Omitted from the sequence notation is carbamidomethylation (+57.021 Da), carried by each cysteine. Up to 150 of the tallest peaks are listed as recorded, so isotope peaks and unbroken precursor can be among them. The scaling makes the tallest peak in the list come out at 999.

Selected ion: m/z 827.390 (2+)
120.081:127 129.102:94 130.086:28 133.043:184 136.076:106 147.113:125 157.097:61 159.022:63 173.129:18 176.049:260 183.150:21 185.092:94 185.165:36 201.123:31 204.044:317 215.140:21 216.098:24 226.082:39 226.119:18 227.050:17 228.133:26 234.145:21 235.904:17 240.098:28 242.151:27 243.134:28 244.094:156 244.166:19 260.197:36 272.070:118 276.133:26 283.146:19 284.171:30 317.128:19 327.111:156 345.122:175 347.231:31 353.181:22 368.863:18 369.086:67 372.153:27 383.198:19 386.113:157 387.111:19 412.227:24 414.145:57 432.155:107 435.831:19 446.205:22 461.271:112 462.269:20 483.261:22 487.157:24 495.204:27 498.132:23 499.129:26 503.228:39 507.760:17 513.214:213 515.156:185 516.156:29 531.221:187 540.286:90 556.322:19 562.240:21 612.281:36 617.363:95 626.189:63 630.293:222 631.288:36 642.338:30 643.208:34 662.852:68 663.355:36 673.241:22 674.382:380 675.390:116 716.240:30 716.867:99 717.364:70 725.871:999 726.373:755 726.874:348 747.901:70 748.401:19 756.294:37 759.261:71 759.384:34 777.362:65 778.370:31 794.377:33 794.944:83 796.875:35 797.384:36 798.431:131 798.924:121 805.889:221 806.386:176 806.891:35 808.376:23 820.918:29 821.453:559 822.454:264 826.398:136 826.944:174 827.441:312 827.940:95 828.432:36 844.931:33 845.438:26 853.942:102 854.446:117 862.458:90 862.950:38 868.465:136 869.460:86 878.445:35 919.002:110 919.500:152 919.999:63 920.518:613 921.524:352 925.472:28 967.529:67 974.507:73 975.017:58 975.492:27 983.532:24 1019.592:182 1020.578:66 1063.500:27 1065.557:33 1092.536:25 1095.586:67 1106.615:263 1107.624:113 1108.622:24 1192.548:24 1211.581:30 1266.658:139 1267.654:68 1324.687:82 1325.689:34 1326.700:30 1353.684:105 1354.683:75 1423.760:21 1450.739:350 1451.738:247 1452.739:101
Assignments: 120.08 imm(F), 129.10 y1-H2O, 130.09 y1-NH3, 133.04 imm(C(cam)), 147.11 y1, 157.10 int(GV), 173.13 int(SI-CO), 176.05 a1, 185.09 int(PS), 201.12 int(SI), 204.04 b1, 260.20 y2, 327.11 int(PSC-H2O), 345.12 int(PSC), 347.23 y3, 432.16 int(PSCS), 446.21 int(CSVV), 461.27 y4, 531.22 int(PSCSV), 617.36 y6, 630.29 int(PSCSVV), 674.38 y7, 675.39 y7 isotope, 716.87 y14-H2O 2+, 717.36 y14-H2O 2+ isotope, 725.87 y14 2+, 726.37 y14 2+ isotope, 726.87 y14 2+ 2nd isotope, 821.45 y8, 822.45 y8 isotope, 920.52 y9, 921.52 y9 isotope, 1019.59 y10, 1106.62 y11, 1107.62 y11 isotope, 1108.62 y11 2nd isotope, 1266.66 y12, 1267.65 y12 isotope, 1353.68 y13, 1354.68 y13 isotope, 1450.74 y14, 1451.74 y14 isotope, 1452.74 y14 2nd isotope
Proposed peptides:
  (carb)-CPSCSVVFGGVNSIK (confidence 99%)
Mods: carbamylation on the N-terminus | Monoisotopic mass: 1652.7651 Da | Intensity explained: 59% | From protein: Zinc finger protein 687 (ZNF687, Q8N1G0) | Species: Homo sapiens | Measured neutral mass: 1652.765 Da | Stretches of unproven order: G10-V11

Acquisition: In terms of species, the sample is from Homo sapiens. Sample details: strain: U2OS; treatment: hydroxyurea; time: 2 h; extract: His10-SUMO-2 conjugate purification (denaturing). Enzyme: trypsin. These are HCD spectra.